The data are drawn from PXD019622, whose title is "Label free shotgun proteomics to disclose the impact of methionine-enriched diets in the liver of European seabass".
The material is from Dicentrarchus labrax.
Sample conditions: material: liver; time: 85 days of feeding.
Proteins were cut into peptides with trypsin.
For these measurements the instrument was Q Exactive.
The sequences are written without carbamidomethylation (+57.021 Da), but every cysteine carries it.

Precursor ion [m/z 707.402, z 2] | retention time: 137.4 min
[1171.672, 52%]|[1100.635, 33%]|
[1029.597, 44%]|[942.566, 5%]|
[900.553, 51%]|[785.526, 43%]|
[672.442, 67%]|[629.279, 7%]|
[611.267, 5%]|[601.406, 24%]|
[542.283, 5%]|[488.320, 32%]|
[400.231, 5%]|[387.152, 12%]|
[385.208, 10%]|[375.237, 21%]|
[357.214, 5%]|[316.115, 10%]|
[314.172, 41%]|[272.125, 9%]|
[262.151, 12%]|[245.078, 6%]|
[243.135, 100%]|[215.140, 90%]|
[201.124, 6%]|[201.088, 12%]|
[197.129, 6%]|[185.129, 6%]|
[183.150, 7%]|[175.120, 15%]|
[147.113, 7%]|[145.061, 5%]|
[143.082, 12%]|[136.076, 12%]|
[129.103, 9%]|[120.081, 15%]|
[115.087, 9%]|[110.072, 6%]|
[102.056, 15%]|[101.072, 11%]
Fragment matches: b2 243.135, a2 215.140, y6 672.442, y11 1171.672, y8 900.553, y9 1029.597, y7 785.526, b3 314.172, y10 1100.635, y4 488.320, y5 601.406, y3 375.237, Imm-E 102.056, y1 175.120, int. AA 143.082, int. EA 201.088, y2 262.151, int. AAED 387.152, int. AED 316.115, b4 385.208, int. EAA 272.125, int. AA-CO 115.087, b6 629.279, int. IA 185.129, int. LS 201.124, int. ED 245.078, b6-H2O 611.267, a4 357.214
Call: LEAAEDIALLLSR
Match confidence: firm, 99%
Share of listed intensity explained: 89% | Bond coverage: 11 of 12 | Residues whose order the peaks leave open: L1-E2